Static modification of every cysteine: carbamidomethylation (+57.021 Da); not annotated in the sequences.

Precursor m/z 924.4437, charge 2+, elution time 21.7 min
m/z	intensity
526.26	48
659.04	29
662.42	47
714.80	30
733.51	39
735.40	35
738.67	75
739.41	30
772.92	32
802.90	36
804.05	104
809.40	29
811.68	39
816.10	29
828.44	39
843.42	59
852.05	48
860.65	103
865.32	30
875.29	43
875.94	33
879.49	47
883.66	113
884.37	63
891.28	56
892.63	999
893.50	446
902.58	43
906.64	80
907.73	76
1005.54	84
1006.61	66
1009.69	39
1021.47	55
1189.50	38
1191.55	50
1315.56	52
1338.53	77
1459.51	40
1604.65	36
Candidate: KLMHM[Oxidation]ADTIEEGTMPK (0.70); alternatively KLM[Oxidation]HMADTIEEGTMPK (0.25)
Localization is not certain.
Marked peaks (top candidate):
- 662.42: y6
- 1005.54: y9
- 1191.55: y11
- 1338.53: y12
- 804.05: y14^2+
- 860.65: y15^2+
- 843.42: b7
- 1315.56: b11
- 1604.65: b14
- 802.90: b14^2+
- 1006.61: y9 isotope

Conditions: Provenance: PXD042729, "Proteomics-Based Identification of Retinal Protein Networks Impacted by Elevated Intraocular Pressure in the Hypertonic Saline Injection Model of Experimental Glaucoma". The sample analysed here came from Rattus norvegicus. Experimental condition: strain: Brown Norway; material: retina. Proteolytic enzyme: trypsin. Measurements were performed with LTQ Orbitrap Velos as the instrument. MS2 resolution: low (0.5 m/z tolerance).